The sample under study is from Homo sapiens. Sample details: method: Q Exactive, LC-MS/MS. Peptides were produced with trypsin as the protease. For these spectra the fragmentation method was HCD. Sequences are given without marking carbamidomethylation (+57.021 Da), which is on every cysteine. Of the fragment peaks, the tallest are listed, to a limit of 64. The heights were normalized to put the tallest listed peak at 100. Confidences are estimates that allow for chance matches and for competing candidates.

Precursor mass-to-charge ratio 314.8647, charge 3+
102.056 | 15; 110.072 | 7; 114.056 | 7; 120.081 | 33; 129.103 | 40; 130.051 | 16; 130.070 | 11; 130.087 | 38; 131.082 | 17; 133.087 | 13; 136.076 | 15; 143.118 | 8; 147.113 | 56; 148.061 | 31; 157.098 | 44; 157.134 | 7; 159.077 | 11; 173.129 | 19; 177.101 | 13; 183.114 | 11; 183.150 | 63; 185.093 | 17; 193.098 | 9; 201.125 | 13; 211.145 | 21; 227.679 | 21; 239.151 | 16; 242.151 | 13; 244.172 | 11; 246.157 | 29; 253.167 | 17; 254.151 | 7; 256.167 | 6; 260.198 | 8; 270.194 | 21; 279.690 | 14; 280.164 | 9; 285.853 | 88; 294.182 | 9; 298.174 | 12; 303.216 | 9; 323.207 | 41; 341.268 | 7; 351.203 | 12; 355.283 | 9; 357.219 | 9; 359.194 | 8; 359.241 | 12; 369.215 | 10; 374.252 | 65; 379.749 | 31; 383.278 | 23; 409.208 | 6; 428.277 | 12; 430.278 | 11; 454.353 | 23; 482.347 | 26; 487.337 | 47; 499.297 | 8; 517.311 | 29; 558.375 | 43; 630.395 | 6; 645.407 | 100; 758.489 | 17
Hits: {"SPLSALARK": "99%"}
Modifications: none
Precursor error: +6.8 ppm
Matched intensity: 63%
Protein's organism: Homo sapiens
Peak labels: 129.103 = y1-H2O | 130.087 = y1-NH3 | 131.082 = int SA-CO | 147.113 = y1 | 157.098 = a2 | 159.077 = int SA | 173.129 = int LS-CO | 183.114 = int LS-H2O | 183.150 = int PL-CO | 185.093 = b2 | 201.125 = int LS | 211.145 = int PL | 244.172 = y4++ | 256.167 = int ALA | 279.690 = y5++ | 280.164 = b3-H2O | 285.853 = y8+++ | 298.174 = b3 | 303.216 = y2 | 323.207 = y6++ | 369.215 = int PLSA | 374.252 = y3 | 379.749 = y7++ | 428.277 = y8++ | 487.337 = y4 | 558.375 = y5 | 645.407 = y6 | 758.489 = y7